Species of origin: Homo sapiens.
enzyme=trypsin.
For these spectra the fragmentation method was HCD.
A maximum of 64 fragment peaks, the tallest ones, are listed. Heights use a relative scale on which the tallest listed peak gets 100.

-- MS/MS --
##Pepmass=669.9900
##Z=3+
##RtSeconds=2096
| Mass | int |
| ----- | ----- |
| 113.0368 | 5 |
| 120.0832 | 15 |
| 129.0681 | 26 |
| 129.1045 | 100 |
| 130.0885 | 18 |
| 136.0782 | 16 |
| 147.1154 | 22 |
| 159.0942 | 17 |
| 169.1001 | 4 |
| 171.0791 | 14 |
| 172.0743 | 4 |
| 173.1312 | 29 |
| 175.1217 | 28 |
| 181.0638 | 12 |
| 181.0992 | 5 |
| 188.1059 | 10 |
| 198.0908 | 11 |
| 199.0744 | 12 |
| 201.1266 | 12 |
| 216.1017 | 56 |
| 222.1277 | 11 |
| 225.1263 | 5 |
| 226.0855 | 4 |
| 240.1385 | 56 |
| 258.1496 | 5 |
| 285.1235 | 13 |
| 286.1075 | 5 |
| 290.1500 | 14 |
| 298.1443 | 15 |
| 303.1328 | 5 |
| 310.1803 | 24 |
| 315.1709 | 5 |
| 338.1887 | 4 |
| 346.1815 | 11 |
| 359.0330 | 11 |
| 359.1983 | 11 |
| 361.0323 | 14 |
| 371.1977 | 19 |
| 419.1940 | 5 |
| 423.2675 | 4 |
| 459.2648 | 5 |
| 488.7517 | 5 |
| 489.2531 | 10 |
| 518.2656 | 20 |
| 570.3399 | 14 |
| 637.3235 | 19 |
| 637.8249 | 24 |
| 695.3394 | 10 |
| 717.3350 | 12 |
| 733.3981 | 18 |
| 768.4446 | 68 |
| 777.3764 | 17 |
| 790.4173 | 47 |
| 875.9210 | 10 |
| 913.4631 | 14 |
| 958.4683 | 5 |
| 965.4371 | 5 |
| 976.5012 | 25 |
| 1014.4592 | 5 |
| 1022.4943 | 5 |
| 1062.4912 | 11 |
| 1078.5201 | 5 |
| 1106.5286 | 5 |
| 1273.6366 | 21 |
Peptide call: EKTNFDPAEWGSKVEDR - 99%
Elemental formula: C87H130N24O31
Monoisotopic mass: 2006.9334 Da
Intensity explained: 36%
Source protein: Sperm surface protein Sp17 (SPA17, Q15506)
Residues the ladder does not order: E1-K2, N4-D6, P7-E9, S12-K13
Ions assigned: 120.0832 imm(F); 159.0942 imm(W); 175.1217 y1; 240.1385 b2-H2O; 258.1496 b2; 290.1500 y2; 298.1443 PAE internal; 315.1709 y5-NH3++; 359.1983 b3; 419.1940 y3; 488.7517 y8++; 518.2656 y4; 637.3235 y11++; 637.8249 y11++ isotope; 717.3350 b6-H2O; 733.3981 y6; 790.4173 y7; 875.9210 y15++; 976.5012 y8; 1014.4592 b9-H2O; 1273.6366 y11